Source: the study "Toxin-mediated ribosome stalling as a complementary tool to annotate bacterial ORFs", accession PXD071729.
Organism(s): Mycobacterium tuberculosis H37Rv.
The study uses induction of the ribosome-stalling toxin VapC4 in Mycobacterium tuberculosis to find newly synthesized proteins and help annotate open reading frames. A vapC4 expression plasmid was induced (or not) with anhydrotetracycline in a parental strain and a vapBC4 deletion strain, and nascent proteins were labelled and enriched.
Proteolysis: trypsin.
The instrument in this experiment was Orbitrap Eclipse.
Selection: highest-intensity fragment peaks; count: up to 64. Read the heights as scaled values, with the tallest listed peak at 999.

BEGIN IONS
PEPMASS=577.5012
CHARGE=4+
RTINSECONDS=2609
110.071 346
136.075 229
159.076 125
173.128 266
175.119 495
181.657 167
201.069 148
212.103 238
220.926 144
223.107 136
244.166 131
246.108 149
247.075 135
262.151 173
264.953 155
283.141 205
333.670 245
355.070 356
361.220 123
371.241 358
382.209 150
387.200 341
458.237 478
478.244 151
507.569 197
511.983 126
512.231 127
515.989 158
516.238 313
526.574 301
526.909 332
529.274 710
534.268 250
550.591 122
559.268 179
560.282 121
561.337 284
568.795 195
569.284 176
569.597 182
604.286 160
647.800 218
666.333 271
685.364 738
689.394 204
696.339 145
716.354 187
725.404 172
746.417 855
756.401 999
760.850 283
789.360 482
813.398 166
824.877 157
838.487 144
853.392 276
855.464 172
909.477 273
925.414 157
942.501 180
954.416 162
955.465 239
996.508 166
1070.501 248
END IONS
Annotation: 175.119 y1 | 387.200 y3 | 458.237 y4 | 529.274 y5 | 666.333 y6 | 333.670 y6^2+ | 813.398 y7 | 478.244 y9^2+ | 1070.501 y10 | 604.286 y11^2+ | 647.800 y12^2+ | 760.850 y14^2+ | 507.569 y14^3+ | 789.360 y15^2+ | 526.574 y15^3+ | 824.877 y16^2+ | 853.392 y17^2+ | 925.414 y19^2+ | 515.989 y21^4+ | 247.075 b2 | 283.141 internal GAGP | 110.071 imm(H) | 516.238 y21^4+ iso1 | 526.909 y15^3+ iso1
Possible identities:
1. MDPNGSGAGPESHDAAFHAAPDR	near certain, 99%
Molecular formula: C95H139N31O35S | Precursor mass error: -0.6 ppm | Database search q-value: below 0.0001
Probable co-eluting peptide: TGSYGQSIVSR, charge 2, m/z 577.79; its peaks: 159.076 b2 | 246.108 b3 | 262.151 y2 | 361.220 y3 | 561.337 y5 | 689.394 y6 | 746.417 y7 | 909.477 y8 | 996.508 y9